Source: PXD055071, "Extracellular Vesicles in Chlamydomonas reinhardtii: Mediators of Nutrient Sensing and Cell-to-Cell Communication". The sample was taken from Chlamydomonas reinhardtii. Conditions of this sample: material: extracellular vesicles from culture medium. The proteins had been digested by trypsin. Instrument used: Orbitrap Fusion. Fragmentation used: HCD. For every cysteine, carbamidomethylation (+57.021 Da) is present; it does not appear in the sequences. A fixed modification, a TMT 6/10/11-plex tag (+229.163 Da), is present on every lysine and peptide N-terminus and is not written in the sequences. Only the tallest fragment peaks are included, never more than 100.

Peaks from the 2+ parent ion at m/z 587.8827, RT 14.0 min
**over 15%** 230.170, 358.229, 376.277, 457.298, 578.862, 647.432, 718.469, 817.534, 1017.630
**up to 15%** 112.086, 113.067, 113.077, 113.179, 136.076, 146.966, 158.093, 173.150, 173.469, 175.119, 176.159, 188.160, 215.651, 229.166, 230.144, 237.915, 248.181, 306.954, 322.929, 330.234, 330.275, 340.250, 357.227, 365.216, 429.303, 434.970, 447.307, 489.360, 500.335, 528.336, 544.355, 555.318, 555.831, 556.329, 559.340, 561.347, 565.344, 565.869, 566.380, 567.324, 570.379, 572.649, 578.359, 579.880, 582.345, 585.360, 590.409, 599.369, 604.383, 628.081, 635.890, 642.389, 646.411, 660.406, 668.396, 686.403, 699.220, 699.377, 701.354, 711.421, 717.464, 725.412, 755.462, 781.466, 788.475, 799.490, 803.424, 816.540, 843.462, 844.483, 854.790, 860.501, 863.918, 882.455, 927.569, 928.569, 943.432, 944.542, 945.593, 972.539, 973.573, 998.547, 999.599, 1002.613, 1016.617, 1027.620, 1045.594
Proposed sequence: QVAGTLK, 99%
Calculated mass: 1173.7487 Da | Error: +1.8 ppm | Share of listed intensity explained: 47% | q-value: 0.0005 | Protein match: ATP synthase subunit alpha (atpA, Q96550) | Species: Chlamydomonas reinhardtii | Residues whose order the peaks leave open: none
Annotation: [(230.170, "cleaved tag"), (330.234, "a1"), (358.229, "b1"), (376.277, "y1"), (429.303, "a2"), (457.298, "b2"), (489.360, "y2"), (500.335, "a3"), (528.336, "b3"), (585.360, "b4"), (590.409, "y3"), (647.432, "y4"), (668.396, "b5-H2O"), (686.403, "b5"), (718.469, "y5"), (799.490, "b6"), (817.534, "y6")]